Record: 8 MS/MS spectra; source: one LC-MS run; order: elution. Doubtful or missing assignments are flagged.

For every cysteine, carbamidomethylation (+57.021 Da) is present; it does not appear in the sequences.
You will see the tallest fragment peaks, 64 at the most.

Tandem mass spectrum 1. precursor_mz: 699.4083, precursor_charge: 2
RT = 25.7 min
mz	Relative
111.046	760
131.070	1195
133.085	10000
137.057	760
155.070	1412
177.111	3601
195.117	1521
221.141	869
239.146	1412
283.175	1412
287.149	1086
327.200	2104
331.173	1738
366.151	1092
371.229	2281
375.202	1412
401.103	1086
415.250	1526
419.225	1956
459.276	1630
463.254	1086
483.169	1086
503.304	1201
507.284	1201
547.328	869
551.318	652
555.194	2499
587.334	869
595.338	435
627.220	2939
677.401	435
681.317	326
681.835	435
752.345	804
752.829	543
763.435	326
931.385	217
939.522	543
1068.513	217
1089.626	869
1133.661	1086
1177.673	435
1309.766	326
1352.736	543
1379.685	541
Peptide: no confident match

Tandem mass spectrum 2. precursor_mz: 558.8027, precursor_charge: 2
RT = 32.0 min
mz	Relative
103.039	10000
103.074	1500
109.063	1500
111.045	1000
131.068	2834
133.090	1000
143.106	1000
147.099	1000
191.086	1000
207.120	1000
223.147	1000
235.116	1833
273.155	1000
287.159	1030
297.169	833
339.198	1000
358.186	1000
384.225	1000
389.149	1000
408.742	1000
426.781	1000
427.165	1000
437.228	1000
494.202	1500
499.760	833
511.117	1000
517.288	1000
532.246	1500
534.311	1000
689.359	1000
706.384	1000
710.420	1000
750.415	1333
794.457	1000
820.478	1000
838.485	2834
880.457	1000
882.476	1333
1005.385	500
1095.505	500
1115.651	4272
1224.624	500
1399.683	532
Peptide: unassigned

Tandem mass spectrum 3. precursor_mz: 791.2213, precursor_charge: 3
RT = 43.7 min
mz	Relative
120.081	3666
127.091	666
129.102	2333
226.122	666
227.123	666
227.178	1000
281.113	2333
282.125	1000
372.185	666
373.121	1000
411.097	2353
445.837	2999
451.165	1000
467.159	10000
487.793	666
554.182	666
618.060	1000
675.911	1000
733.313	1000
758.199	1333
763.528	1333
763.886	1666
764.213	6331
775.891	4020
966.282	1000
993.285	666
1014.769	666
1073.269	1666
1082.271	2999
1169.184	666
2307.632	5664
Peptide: none found

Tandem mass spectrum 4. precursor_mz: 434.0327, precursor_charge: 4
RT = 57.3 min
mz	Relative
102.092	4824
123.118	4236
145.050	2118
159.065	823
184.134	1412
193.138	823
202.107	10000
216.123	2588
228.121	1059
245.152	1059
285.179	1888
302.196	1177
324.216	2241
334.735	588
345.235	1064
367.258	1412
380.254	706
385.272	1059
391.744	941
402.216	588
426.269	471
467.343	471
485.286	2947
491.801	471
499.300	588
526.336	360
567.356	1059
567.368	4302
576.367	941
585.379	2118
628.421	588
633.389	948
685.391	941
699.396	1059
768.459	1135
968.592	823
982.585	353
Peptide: no peptide assigned

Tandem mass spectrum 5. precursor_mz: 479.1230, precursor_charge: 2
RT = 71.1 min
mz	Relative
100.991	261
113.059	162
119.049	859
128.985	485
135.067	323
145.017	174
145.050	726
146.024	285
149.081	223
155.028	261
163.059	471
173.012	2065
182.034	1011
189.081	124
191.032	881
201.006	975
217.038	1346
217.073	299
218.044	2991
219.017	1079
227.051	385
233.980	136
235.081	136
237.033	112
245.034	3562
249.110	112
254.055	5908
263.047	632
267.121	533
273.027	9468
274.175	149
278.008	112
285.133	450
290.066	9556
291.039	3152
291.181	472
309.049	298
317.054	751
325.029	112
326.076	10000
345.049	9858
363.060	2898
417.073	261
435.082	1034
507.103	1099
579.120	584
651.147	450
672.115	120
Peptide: unidentified

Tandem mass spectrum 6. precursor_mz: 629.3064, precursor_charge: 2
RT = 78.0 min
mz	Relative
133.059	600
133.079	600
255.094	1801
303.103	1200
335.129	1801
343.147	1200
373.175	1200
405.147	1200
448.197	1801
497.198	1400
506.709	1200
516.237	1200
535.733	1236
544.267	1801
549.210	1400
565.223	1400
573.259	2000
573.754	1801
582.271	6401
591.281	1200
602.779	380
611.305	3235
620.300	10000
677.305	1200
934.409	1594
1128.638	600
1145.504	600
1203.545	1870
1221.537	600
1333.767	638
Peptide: not identified

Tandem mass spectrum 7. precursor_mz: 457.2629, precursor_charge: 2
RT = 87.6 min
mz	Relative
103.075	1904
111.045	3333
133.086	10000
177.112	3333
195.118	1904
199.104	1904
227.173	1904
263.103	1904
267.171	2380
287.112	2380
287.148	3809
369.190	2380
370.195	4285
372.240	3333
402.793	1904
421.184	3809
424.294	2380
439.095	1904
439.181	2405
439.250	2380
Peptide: unidentified

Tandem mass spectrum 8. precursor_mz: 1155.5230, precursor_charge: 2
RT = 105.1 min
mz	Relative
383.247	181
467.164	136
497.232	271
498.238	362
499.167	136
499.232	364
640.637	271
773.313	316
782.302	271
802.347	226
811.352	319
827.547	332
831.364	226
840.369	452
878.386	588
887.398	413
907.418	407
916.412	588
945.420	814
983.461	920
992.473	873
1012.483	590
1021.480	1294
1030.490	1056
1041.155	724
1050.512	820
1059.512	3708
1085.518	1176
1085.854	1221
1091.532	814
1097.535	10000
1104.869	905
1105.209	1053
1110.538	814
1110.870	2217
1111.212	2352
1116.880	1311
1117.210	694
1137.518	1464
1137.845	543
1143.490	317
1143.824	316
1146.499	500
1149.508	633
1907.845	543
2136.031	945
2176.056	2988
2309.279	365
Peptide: unidentified

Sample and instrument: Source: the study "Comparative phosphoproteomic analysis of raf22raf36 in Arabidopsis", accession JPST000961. Origin (species): Arabidopsis thaliana. The study examines how the Raf-like kinases Raf36 and Raf22, which act downstream of SnRK2 kinases, shape abscisic acid (ABA) signalling in Arabidopsis. Phosphoproteomes of wild-type and raf22raf36-1 double mutant plants were compared to find proteins phosphorylated downstream of these kinases. For digestion, trypsin was used. Acquisition instrument: TripleTOF 5600.